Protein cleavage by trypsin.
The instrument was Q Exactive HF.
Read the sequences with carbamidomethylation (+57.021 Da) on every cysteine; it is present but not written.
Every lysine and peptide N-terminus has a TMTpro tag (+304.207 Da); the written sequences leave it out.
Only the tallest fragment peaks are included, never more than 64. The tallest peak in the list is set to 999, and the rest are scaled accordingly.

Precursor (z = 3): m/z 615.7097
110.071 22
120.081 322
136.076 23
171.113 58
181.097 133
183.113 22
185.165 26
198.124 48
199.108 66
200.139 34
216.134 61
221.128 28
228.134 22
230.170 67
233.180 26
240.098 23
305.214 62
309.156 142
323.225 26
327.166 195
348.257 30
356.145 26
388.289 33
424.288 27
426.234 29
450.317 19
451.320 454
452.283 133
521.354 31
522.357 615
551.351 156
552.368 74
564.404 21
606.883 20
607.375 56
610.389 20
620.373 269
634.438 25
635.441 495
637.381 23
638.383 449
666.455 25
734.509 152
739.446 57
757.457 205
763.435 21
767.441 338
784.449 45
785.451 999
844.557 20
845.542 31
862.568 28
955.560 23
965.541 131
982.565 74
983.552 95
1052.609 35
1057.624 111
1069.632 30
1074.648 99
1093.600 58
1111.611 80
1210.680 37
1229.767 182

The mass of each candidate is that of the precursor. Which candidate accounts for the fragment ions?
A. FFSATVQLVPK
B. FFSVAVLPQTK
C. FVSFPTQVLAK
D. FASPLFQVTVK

Answer: C
Matches among the b and y ions: 2 for A, 5 for B, 12 for C and 2 for D.

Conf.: very strong, 99%
Ion assignments: F immonium 120.081, internal PT-CO 171.113, internal PT-H2O 181.097, internal PT 199.108, internal QV-CO 200.139, internal QV 228.134, cleaved tag 305.214, internal PTQ-H2O 309.156, internal PTQ 327.166, a1 424.288, internal PTQV 426.234, y1 451.320, b1 452.283, y2 522.357, b2 551.351, a3 610.389, b3-H2O 620.373, y3 635.441, b3 638.383, y4 734.509, a4 757.457, b4-H2O 767.441, b4 785.451, y5-NH3 845.542, y5 862.568, a6 955.560, b6-H2O 965.541, b6 983.552, b7-H2O 1093.600, b7 1111.611, b8 1210.680